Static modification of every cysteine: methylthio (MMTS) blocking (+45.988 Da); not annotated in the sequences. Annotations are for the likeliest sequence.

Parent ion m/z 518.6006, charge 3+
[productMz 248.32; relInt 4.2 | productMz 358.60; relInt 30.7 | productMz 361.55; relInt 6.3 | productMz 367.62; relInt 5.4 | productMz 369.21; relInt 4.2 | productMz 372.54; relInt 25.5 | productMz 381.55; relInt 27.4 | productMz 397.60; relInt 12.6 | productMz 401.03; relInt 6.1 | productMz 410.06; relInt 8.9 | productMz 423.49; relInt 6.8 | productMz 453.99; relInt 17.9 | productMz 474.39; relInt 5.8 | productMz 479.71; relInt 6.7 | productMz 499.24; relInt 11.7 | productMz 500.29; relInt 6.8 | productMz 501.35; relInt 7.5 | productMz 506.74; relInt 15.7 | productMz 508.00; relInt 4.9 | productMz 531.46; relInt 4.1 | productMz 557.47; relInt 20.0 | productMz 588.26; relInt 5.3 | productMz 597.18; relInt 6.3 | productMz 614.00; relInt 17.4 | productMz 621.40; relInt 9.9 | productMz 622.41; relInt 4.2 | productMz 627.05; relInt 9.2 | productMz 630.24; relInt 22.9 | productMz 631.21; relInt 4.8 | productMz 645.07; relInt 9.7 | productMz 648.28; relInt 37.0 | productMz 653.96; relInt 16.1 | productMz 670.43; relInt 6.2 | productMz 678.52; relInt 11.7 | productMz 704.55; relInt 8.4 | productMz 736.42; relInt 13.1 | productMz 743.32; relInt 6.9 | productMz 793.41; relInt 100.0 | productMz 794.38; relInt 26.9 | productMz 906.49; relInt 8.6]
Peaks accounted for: y4 474.39, y5 +F 621.40, y6 +D 736.42, y7 +G 793.41, y7^2 397.60, y8 +I 906.49, y8^2 453.99, y11^2 +SQM 627.05, b6 648.28, b7^2 +I 381.55, b8^2 +G 410.06, b11^2 +DFL 597.18, b12^2 +I 653.96, b5-H2O 499.24, b6-H2O 630.24, b7-H2O 743.32, b11-H2O^2 588.26, b12-H2O^2 645.07, b13^2 or y13-NH3^2 704.55, y5 iso1 622.41, y7 iso1 794.38
Ranking:
1. ETASQMIGDFLITK, very high
Modifications: none; Calculated mass: 1552.7807 Da; Mass error: -0.5 ppm; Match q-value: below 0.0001; Observed mass: 1552.780 Da; Order not fixed by the main ion series: E1-A3, S4-M6, T13-K14

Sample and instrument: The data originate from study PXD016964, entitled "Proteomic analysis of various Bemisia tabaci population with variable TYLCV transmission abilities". This one is from Bemisia tabaci. Experimental condition: material: whole adult insects; medium: cotton seedlings. The peptides result from digestion with trypsin. These spectra were measured on LTQ Orbitrap Velos. Expect fragment mass errors of up to 0.5 m/z.